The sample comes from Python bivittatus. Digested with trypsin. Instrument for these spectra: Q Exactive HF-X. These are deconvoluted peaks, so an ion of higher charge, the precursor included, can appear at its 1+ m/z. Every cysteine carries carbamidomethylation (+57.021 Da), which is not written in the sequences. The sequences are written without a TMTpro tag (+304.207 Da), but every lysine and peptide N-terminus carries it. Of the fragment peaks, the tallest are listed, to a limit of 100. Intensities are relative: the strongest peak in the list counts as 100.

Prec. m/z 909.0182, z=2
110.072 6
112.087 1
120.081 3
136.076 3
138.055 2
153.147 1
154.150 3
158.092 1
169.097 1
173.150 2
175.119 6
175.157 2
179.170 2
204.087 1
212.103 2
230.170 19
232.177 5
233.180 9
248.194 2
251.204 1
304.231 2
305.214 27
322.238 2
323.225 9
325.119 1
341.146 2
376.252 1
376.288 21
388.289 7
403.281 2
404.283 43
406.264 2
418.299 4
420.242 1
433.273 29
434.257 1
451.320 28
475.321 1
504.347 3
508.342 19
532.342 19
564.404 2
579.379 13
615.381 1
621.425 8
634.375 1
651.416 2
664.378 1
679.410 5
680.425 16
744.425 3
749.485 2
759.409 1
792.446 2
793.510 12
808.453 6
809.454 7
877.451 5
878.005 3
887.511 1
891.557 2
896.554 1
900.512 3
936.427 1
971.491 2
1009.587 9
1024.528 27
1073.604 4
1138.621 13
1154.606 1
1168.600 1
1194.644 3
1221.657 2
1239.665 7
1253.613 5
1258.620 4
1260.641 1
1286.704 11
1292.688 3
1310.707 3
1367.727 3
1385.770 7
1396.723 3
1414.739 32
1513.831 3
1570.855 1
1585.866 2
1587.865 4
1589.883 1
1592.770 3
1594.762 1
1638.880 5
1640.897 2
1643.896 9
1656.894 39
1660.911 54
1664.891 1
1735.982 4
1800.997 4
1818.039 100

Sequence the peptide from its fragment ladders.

The neutral mass calculated from the precursor m/z 909.0182 and charge 2+ is 1816.022 Da.

Here is the y series, read from the C-terminus and starting from water plus a proton (19.018):
y1 451.320: +432.302 = K(+304.21)
y2 508.342: +57.022 = G
y3 579.379: +71.037 = A
y4 680.425: +101.046 = T
y5 793.510: +113.085 = L/I
y7 1009.587: +216.077 = perhaps D + T, or E + S (order unknown)
y8 1138.621: +129.034 = E
Step from the final y ion to the whole peptide (MH+): 678.41 = a stretch of undetermined residues

b series (read from the N-terminus; start 1.007, a proton):
b1 433.273: +432.266 = Q with the terminal +304.21
b2 532.342: +99.069 = V
b3 679.410: +147.068 = F
b4 808.453: +129.043 = E
b6 1024.528: +216.075 = perhaps D + T, or E + S (order unknown)

So far the sequence reads QVFE[216.075]LTAGK, with masses in place of the unread parts. Any L could be I.

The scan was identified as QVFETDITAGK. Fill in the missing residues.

The gap of 216.075 is TD, calculated 216.075.
Its calculated mass is 1816.023 Da, and the precursor gives 1816.022.

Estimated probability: 0.99
Assignments: 120.081 -> immonium F, 305.214 -> tag ion, 433.273 -> b1, 451.320 -> y1, 504.347 -> a2, 508.342 -> y2, 532.342 -> b2, 579.379 -> y3, 651.416 -> a3, 679.410 -> b3, 680.425 -> y4, 793.510 -> y5, 808.453 -> b4, 900.512 -> precursor-NH3++, 1009.587 -> y7, 1024.528 -> b6, 1138.621 -> y8, 1367.727 -> y10-NH3